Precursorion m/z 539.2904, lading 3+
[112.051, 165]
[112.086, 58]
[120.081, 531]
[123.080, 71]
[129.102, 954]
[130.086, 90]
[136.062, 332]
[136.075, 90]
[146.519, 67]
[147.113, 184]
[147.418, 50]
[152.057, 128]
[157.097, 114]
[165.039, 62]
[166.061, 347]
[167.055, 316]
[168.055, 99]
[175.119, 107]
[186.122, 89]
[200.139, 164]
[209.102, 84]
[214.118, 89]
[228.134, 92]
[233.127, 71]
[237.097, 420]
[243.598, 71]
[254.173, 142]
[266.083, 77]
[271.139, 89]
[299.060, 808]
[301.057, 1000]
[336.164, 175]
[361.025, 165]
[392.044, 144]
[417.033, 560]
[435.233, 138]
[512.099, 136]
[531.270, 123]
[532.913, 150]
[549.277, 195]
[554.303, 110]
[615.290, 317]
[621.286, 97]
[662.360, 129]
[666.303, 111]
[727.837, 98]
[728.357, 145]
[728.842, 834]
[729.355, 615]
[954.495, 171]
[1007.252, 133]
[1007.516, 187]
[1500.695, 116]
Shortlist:
1. (+27.99)-HAVVNISEAIHAAAGK: 90%
Modifications: formylation on the N-terminus
Molecular formula: C70H114N22O22
Mass error: +1.0 ppm
Cleavages seen: 8 of 15
Source protein: Beta-ketoacyl-[acyl-carrier-protein] synthase III (fabH, Q9A8I4)
Neutral mass: 1614.849 Da
Fragment annotation: [(129.102, "y1-18"), (130.086, "y1-17"), (147.113, "y1"), (166.061, "b1"), (186.122, "y2-18"), (209.102, "a2"), (237.097, "b2"), (336.164, "b3"), (435.233, "b4"), (531.270, "b5-18"), (549.277, "b5"), (554.303, "y6"), (662.360, "b6"), (954.495, "y10")]

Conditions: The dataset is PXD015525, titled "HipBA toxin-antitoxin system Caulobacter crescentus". Source species: Caulobacter vibrioides NA1000. Proteolysis was carried out with trypsin. Instrument: Q Exactive (fragmentation by HCD).